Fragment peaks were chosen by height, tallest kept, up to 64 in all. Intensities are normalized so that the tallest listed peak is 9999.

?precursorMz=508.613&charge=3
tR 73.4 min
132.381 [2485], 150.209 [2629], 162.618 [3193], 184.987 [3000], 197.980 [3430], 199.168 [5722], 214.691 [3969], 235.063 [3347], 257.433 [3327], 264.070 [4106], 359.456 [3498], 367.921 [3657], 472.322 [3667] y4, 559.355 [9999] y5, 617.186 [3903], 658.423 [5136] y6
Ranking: {"SSFVNSMLVSLLAR": "low, 60%", "other": "low, 40%"}

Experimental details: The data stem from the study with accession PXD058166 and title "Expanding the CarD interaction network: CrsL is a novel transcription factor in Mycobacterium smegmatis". This one is from Mycolicibacterium smegmatis. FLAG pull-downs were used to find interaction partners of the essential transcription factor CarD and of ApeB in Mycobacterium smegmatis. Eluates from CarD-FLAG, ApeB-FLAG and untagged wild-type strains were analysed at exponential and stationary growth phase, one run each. Experimental condition: material: cells; genotype: CarD-FLAG; treatment: anhydrotetracycline induction; dose: 1 ng/mL anhydrotetracycline; time: stationary phase (24 h); medium: Middlebrook 7H9 with 0.2% glycerol and 0.05% Tween 80; extract: anti-FLAG immunoprecipitation eluate. Peptides were produced with trypsin as the protease. Precursors were fragmented using HCD; instrument: Orbitrap Fusion Lumos.